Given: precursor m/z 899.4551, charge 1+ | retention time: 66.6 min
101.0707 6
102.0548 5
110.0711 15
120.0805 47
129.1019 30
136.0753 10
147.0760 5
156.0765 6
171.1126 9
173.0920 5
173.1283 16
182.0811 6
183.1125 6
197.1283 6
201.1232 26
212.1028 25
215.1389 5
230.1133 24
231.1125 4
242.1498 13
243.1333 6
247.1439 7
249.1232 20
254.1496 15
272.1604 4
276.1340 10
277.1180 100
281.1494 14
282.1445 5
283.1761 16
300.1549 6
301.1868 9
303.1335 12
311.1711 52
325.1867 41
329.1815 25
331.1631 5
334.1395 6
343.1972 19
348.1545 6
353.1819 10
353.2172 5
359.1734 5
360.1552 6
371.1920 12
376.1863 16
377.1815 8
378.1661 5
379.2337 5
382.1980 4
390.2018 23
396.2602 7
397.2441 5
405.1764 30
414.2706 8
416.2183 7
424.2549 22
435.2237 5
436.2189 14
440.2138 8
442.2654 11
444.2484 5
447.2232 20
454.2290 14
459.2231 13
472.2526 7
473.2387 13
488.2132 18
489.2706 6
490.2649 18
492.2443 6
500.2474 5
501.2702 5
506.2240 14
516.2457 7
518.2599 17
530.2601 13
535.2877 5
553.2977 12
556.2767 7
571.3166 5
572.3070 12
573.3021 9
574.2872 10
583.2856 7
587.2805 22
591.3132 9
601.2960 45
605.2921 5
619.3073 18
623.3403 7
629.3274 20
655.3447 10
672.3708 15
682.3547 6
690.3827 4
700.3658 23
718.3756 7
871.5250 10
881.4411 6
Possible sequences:
#1 FEIGATVY (0.95)
Mods: none; Formula: C43H62N8O13; Calculated monoisotopic mass: 898.4436 Da; Intensity explained: 43%; Source protein: Glycerol-3-phosphate acyltransferase 4 (GPAT4, Q86UL3); Position in protein: 339-346; Protein's organism: Homo sapiens; Measured neutral mass: 898.448 Da; Residues whose order the peaks leave open: F1-E2
Peak assignments:
* 277.1180 = b2
* 120.0805 = imm. F
* 601.2960 = b6-H2O
* 329.1815 = internal-GATV
* 212.1028 = internal-GAT-H2O
* 230.1133 = internal-GAT
* 390.2018 = b3
* 700.3658 = b7-H2O
* 447.2232 = b4
* 249.1232 = a2
* 343.1972 = internal-IGAT
* 490.2649 = a5
* 619.3073 = b6
* 518.2599 = b5
* 254.1496 = internal-ATV-H2O
* 281.1494 = y2
* 242.1498 = internal-IGA
* 371.1920 = internal-EIGA
* 136.0753 = imm. Y
* 591.3132 = a6
* 718.3756 = b7
* 623.3403 = y6
* 300.1549 = internal-EIG
* 492.2443 = y5-H2O
* 881.4411 = prec-H2O
* 182.0811 = y1
* 500.2474 = b5-H2O
* 102.0548 = imm. E
* 282.1445 = internal-EIG-H2O
* 435.2237 = y4-H2O
* 382.1980 = y3
* 690.3827 = a7
* 272.1604 = internal-ATV

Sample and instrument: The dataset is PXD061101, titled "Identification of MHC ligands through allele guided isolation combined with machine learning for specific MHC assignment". In terms of species, the sample is from Homo sapiens. The study tests how the acetonitrile concentration used to elute MHC class I ligands from C18 cartridges changes which ligands are recovered, including modified peptides and allele-specific ligands. Immunoprecipitated MHC eluates from one cell line lysate were split and eluted with 5%, 20%, 35%, 50% acetonitrile or a sequential mix. The data also support a new MHC class I ligand prediction algorithm. Sample conditions: strain: LP-1; material: cell line MHC class I immunopeptides; extract: 35% acetonitrile C18 elution. Data were acquired on peptides that had not been treated with a protease. MS2 spectra: HCD, acquired on Q Exactive.